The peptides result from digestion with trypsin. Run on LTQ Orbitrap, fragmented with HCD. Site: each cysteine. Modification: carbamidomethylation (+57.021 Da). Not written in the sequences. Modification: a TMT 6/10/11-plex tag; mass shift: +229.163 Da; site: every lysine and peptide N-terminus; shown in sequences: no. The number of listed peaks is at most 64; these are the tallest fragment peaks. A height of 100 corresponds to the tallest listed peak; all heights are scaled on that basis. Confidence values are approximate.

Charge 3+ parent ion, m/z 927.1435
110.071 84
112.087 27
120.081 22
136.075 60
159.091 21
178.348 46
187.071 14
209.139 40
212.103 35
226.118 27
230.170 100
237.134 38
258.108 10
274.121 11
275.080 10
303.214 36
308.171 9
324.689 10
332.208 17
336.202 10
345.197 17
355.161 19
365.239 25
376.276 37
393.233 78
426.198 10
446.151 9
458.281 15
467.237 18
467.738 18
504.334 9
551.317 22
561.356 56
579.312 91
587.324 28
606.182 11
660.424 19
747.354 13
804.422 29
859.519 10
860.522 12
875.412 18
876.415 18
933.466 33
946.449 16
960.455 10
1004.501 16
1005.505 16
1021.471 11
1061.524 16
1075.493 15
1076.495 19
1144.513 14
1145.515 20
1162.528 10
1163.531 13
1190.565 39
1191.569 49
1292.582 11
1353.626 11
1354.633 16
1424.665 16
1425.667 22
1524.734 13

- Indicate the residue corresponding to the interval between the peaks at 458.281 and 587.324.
  Between the peaks lies a gap of 129.043, matching glutamate (E), for which the residue mass is 129.043.

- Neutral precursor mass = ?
  Using (m/z − 1.00728) × 3, the mass is 2778.409 Da.

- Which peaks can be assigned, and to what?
  y1 +K = 376.276, y2 +Q = 504.334, y3 +G = 561.356, y4 +V = 660.424, y6 +AQ = 859.519, b1 +D = 345.197, b2 +I = 458.281, b3 +E = 587.324, b4 +C = 747.354, b5 +Q = 875.412, b6 +A = 946.449, b7 +E = 1075.493, b8 +S = 1162.528, b8-H2O = 1144.513, imm(F) = 120.081, imm(W) = 159.091, whole tag = 230.170, b5 13C = 876.415, b7 13C = 1076.495, b8 13C = 1163.531

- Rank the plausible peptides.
  DIECQAESFPNWTLAQVGQK (0.99)